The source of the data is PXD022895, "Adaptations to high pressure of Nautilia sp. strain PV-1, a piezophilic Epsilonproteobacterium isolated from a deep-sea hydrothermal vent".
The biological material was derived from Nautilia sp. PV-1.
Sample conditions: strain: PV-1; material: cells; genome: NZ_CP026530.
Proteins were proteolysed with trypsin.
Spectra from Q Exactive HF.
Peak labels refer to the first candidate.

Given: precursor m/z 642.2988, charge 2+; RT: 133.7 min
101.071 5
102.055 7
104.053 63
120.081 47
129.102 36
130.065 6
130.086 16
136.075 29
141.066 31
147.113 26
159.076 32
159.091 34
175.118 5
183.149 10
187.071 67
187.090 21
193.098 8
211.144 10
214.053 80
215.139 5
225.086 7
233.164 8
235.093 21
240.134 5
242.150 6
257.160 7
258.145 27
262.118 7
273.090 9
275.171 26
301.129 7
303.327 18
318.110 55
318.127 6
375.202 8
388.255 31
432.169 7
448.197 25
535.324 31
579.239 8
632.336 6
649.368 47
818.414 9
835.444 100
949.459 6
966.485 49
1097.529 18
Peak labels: 147.113 = y1 +K; 275.171 = y2 +Q; 388.255 = y3 +L; 535.324 = y4 +F; 649.368 = y5 +N; 835.444 = y6 +W; 966.485 = y7 +M; 1097.529 = y8 +M; 187.071 = b2 +GE; 318.110 = b3 +M; 129.102 = y1-H2O; 130.086 = y1-NH3; 257.160 = y2-H2O; 258.145 = y2-NH3; 632.336 = y5-NH3; 818.414 = y6-NH3; 949.459 = y7-NH3; 159.076 = a2; 242.150 = int. LQ; 262.118 = int. NF; 301.129 = int. WN; 318.127 = int. MW; 375.202 = int. NFL; 432.169 = int. MWN; 448.197 = int. WNF; 579.239 = int. MWNF; 101.071 = immonium Q; 102.055 = immonium E; 104.053 = immonium M; 120.081 = immonium F; 159.091 = immonium W
Putative peptide: GEMMWNFLQK (0.99)
Molecular formula: C58H86N14O15S2; Calculated monoisotopic mass: 1282.5839 Da; Precursor mass error: -0.6 ppm; From protein: Large ribosomal subunit protein uL5 (rplE, B9L6M1); Measured neutral mass: 1282.583 Da